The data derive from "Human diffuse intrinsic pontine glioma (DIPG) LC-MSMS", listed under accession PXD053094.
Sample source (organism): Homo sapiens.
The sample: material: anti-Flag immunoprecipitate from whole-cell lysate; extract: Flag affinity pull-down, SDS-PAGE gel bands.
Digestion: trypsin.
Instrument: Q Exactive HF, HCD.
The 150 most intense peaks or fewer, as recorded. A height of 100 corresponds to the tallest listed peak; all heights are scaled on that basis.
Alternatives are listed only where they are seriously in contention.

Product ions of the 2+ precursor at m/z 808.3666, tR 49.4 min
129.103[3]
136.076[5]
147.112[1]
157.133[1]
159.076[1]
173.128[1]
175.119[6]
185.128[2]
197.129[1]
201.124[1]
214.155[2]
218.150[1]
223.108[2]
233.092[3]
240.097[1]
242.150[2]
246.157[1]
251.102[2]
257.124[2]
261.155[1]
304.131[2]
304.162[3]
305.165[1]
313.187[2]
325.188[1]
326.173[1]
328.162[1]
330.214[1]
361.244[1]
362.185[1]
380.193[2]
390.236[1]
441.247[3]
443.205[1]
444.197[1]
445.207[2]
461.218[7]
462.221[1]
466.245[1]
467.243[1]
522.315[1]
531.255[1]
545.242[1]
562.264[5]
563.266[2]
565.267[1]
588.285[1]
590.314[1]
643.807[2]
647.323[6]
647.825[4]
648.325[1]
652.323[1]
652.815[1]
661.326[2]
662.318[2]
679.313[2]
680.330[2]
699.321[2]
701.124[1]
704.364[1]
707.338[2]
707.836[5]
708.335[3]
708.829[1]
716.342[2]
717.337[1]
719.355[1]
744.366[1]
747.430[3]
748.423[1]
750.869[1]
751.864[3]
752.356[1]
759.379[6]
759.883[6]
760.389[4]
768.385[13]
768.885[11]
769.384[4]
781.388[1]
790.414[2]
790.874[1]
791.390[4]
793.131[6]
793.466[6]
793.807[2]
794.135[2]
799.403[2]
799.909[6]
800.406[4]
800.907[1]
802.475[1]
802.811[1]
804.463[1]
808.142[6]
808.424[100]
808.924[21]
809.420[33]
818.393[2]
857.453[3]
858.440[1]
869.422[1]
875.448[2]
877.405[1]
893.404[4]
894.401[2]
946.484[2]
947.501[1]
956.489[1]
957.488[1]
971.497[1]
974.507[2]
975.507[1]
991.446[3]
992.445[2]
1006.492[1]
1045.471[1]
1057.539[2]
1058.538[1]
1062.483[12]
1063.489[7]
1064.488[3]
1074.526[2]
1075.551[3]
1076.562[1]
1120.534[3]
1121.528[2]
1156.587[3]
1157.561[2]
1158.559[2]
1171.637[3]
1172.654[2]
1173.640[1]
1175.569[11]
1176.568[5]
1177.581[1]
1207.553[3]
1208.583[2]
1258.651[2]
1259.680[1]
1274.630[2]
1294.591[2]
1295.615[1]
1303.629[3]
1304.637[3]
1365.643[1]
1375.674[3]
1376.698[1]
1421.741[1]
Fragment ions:
m/z 147.11: y1 +K
m/z 218.15: y2 +A
m/z 390.24: y4 +TA
m/z 590.31: y6 +EA
m/z 719.36: y7 +E
m/z 893.40: y8 +C[Propionamide]
m/z 1006.49: y9 +L
m/z 1120.53: y11 +GG
m/z 1207.55: y12 +S
m/z 1294.59: y13 +S
m/z 1365.64: y14 +A
m/z 251.10: b2 +YS
m/z 129.10: y1-H2O
m/z 201.12: y2-NH3
m/z 233.09: b2-H2O
m/z 304.13: b3-H2O
m/z 223.11: a2
m/z 136.08: Y immonium
m/z 894.40: y8 isotope
m/z 1121.53: y11 isotope
Possible sequences:
1. YSASSGGLC[Propionamide]EEATAAK, 0.40